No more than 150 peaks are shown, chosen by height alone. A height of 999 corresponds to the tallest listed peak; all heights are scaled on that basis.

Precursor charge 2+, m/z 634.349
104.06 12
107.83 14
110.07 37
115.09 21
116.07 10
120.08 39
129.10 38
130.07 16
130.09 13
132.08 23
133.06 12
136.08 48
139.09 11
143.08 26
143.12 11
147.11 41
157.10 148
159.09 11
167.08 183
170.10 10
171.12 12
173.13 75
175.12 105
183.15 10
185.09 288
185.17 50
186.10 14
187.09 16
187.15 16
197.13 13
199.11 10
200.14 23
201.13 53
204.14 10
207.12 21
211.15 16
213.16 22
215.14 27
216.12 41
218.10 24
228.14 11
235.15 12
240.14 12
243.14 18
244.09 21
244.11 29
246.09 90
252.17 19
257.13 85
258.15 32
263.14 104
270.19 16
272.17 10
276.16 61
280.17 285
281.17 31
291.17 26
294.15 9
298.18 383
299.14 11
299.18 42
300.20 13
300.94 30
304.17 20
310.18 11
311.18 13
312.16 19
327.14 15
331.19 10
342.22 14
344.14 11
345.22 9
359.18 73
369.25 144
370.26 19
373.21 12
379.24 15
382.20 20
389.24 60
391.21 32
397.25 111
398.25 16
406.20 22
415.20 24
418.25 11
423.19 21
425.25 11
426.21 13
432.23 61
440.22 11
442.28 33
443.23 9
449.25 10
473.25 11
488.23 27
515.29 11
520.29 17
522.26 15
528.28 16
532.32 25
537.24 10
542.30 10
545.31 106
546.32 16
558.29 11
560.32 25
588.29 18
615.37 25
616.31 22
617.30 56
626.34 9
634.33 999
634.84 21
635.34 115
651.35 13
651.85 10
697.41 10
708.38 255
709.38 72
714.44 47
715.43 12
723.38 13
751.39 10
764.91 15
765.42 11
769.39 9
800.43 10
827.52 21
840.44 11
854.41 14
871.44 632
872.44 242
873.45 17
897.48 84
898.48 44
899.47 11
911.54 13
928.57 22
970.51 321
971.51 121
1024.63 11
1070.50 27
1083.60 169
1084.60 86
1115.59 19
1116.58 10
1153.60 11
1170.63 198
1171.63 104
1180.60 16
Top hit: PSLVYYIQER
Certainty: confident, 99%
Runners-up: none found
Molecular formula: C59H90N14O17
Calculated monoisotopic mass: 1266.6608 Da
Explained intensity: 60%
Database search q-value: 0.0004
Peak annotations:
  175.12 y1
  304.17 y2
  432.23 y3
  545.31 y4
  708.38 y5
  871.44 y6
  970.51 y7
  1083.60 y8
  542.30 y8^2+
  1170.63 y9
  185.09 b2
  298.18 b3
  397.25 b4
  560.32 b5
  723.38 b6
  415.20 y3-17
  528.28 y4-17
  854.41 y6-17
  1153.60 y9-17
  167.08 b2-18
  280.17 b3-18
  379.24 b4-18
  157.10 a2
  270.19 a3
  369.25 a4
  532.32 a5
  173.13 internal SL-28
  185.17 internal LV-28
  201.13 internal SL
  213.16 internal LV
  235.15 internal VY-28
  263.14 internal VY
  299.14 internal YY-28
  300.20 internal SLV
  327.14 internal YY
  426.21 internal VYY
  440.22 internal YYI
  136.08 Imm-Y
  186.10 b2 isotope
  281.17 b3-18 isotope
  299.18 b3 isotope
  370.26 a4 isotope
  398.25 b4 isotope
  546.32 y4 isotope
  709.38 y5 isotope
  872.44 y6 isotope
  873.45 y6 2nd isotope
  971.51 y7 isotope
  1084.60 y8 isotope
  1171.63 y9 isotope

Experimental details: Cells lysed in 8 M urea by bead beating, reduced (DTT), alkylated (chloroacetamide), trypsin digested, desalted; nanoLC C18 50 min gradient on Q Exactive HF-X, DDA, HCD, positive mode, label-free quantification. Sample details: material: bacterial cells; medium: meat simulation medium; time: exponential growth phase. The protease used was trypsin. Acquisition: HCD on Q Exactive HF-X.